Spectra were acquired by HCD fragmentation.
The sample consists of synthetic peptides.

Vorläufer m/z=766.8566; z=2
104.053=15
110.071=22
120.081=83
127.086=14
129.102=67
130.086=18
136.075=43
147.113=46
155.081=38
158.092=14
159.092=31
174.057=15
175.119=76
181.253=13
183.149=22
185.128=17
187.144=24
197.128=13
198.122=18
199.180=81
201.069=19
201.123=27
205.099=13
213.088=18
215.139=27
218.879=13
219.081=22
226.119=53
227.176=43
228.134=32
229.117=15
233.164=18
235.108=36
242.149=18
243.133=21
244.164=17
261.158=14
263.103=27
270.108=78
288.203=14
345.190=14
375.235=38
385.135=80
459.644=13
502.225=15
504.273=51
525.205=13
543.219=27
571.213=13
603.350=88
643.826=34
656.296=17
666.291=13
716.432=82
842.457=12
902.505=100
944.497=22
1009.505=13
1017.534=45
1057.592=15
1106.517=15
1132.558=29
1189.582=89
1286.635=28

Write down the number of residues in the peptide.
13 residues long.

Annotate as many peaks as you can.
| m/z | ion |
|---|---|
| 175.119 | y1+ |
| 288.203 | y2+ |
| 375.235 | y3+ |
| 504.273 | y4+ |
| 603.350 | y5+ |
| 716.432 | y6+ |
| 902.505 | y7+ |
| 1017.534 | y8+ |
| 1132.558 | y9+ |
| 1189.582 | y10+ |
| 1286.635 | y11+ |
| 643.826 | y11++ |
| 158.092 | y1-NH3+ |
| 219.081 | a2+ |
| 270.108 | internal DPG |
| 385.135 | internal DPGD |
| 571.213 | internal PGDDW |
| 104.053 | immonium M |
| 159.092 | immonium W |

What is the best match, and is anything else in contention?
{"MDPGDDWLVESLR": "99%"}

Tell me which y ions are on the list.
y1, y2, y3, y4, y5, y6, y7, y8, y9, y10 and y11.